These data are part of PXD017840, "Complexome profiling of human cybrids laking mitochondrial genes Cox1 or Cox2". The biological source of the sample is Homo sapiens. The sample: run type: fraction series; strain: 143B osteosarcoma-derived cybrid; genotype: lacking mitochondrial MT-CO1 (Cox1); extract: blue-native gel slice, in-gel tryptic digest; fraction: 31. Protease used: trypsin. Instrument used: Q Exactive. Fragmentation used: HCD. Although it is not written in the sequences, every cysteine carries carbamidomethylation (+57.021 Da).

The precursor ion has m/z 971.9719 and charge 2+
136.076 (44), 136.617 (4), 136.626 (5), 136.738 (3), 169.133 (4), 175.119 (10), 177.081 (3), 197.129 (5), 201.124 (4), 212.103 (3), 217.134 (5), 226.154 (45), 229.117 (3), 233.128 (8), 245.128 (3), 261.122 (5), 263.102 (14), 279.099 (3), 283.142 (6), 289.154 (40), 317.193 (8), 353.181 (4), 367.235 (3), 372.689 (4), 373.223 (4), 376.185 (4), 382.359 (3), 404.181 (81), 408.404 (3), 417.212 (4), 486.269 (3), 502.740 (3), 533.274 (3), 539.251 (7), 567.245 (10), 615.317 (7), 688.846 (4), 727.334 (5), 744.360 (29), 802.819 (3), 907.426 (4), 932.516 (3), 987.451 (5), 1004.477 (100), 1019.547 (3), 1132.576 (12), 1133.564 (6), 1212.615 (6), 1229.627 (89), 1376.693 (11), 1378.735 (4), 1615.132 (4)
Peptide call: (+27.99)-LFDYFPKPYPNSEAAR (0.90)
Formula: C92H127N21O26
Error: +1.6 ppm
Bonds covered: 10 of 15
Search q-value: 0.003
Precursor neutral mass: 1941.929 Da
Order not fixed by the main ion series: L1-F2, P10-E13
Ion assignments: y1 175.119 | y3 317.193 | y7 744.360 | y8 907.426 | y9 1004.477 | y9^2 502.740 | y10 1132.576 | y11 1229.627 | y11^2 615.317 | y12 1376.693 | y12^2 688.846 | b2 289.154 | b3 404.181 | b4 567.245 | y7-NH3 727.334 | y9-NH3 987.451 | a3 376.185 | a4 539.251 | PN internal 212.103 | FP-CO internal 217.134 | PK internal 226.154 | PY-CO internal 233.128 | FP internal 245.128 | PY internal 261.122 | FD internal 263.102 | DY internal 279.099 | FPK internal 373.223 | PKPY internal 486.269 | immonium Y 136.076